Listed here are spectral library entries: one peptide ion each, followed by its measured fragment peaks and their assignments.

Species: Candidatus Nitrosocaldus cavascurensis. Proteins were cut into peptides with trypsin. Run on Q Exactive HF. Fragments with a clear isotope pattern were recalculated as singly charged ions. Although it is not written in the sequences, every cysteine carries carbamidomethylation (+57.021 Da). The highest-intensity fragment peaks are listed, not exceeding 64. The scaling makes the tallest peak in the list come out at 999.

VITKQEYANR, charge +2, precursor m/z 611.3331
```text
86.0969(193) "L/I immonium"
112.0871(13) "R-NH3 immonium"
129.1024(313)
158.9640(10)
175.1190(56) "y1"
185.1286(12)
185.1650(447) "a2"
187.1441(10) "int. IT-CO"
209.9363(11)
212.1394(49) "int. TK-H2O"
213.1599(221) "b2"
215.1391(24) "int. IT"
230.1501(272) "int. TK"
270.1816(11)
272.1355(13) "y2-NH3"
289.1617(22) "y2"
314.2073(49) "b3"
325.2242(10)
355.0680(87)
358.2080(37) "int. TKQ"
360.1986(44) "y3"
381.6802(14) "y6-H2O++"
487.2520(10) "int. TKQE"
496.2516(32) "y8-H2O++"
523.2624(173) "y4"
552.3513(15) "b5-H2O"
552.7940(16) "y9-H2O++"
570.3605(37) "b5"
602.3291(42) "p-H2O++"
634.2980(11) "y5-H2O"
652.3049(273) "y5"
699.4016(11) "b6"
762.3543(28) "y6-H2O"
763.3375(100) "y6-NH3"
780.3634(682) "y6"
891.4307(35) "y7-NH3"
908.4583(429) "y7"
923.4429(22)
965.4833(17)
991.4940(11) "y8-H2O"
992.4817(106) "y8-NH3"
1009.5064(999) "y8"
1122.5911(148) "y9"
1132.5781(11)
1186.6238(12)
1204.6398(67)
1221.6586(445) "p"
```
Estimated probability: 99%